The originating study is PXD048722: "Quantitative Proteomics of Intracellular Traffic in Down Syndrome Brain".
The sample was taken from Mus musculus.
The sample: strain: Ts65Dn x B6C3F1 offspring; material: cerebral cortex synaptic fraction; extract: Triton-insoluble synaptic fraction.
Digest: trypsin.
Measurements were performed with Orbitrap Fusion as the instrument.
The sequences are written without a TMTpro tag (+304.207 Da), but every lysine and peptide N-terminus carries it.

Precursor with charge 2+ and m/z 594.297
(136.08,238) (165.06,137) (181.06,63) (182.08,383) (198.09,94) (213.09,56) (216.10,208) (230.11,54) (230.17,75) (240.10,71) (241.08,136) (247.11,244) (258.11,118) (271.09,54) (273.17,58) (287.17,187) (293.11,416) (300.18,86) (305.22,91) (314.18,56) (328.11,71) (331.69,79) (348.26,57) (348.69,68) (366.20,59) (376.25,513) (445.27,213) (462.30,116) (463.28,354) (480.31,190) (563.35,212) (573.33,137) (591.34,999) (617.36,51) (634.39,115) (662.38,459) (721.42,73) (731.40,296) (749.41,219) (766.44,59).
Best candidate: ASQASQEY (confidence 99%)
Modifications: only the fixed ones
Backbone bonds with an ion: 6 of 7
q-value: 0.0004
Protein: Histone H2AX (H2ax, P27661)
Neutral mass: 1186.579 Da
Stretches of unproven order: Q6-E7
Labelled peaks:
m/z 136.08: Y immonium
m/z 182.08: y1+
m/z 198.09: internal SQ-H2O
m/z 216.10: internal SQ
m/z 230.11: internal QE-CO
m/z 240.10: internal QE-H2O
m/z 258.11: internal QE
m/z 293.11: y2-H2O+
m/z 305.22: tag ion
m/z 348.26: a1+
m/z 376.25: b1+
m/z 445.27: b2-H2O+
m/z 463.28: b2+
m/z 563.35: a3+
m/z 573.33: b3-H2O+
m/z 591.34: b3+
m/z 634.39: a4+
m/z 662.38: b4+
m/z 721.42: a5+
m/z 731.40: b5-H2O+
m/z 749.41: b5+